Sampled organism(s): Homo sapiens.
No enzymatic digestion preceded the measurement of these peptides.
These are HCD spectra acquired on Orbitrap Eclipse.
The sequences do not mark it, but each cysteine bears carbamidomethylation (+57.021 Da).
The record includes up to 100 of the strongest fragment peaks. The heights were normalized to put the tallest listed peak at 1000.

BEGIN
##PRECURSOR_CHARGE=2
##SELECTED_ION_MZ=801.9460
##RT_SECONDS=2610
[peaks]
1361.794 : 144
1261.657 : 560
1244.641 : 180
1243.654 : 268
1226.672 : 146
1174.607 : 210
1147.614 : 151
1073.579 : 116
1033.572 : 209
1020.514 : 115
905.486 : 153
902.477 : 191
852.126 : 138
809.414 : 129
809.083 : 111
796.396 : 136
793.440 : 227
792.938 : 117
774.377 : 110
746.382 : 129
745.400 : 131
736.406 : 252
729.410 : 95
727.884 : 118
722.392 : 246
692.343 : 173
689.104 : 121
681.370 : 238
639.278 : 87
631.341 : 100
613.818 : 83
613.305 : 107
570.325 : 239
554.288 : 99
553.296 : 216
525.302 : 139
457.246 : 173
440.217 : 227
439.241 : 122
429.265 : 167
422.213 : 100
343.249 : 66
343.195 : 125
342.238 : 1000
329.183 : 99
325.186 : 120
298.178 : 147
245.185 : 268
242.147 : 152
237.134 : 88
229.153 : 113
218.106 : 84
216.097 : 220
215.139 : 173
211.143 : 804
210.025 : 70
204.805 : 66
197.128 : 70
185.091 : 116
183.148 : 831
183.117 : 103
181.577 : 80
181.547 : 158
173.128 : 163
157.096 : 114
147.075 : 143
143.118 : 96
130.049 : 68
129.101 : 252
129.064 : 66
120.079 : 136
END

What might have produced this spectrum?
AGITNLKKCSTSPLL
Posterior probability: 99%

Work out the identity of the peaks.
342.238: y3; 183.148: int. PL-28; 211.143: int. PL; 1261.657: b12; 245.185: y2; 1243.654: b12-18; 736.406: b14^2; 570.325: b6; 681.370: y12^2; 440.217: b5-17; 793.440: parent-17^2; 216.097: int. TN; 553.296: b6-17; 1174.607: b11; 1033.572: y9; 1244.641: b12-17; 215.139: int. IT; 457.246: b5; 429.265: y4; 905.486: y8; 242.147: b3; 298.178: int. SPL; 343.195: b4; 325.186: b4-18; 727.884: b14-17^2; 792.938: parent-18^2; 185.091: int. SP; 1073.579: b10; 157.096: int. SP-28; 631.341: b12^2; 329.183: int. ITN; 729.410: y13-17^2; 197.128: int. IT-18; 129.064: b2

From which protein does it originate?
Lactotransferrin (LTF, P02788), residues 688 to 702.

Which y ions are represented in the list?
y2, y3, y4, y8, y9 and y12.

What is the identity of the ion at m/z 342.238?
m/z 342.238 is due to y3, that is, the last 3 residues (PLL), charge 1+.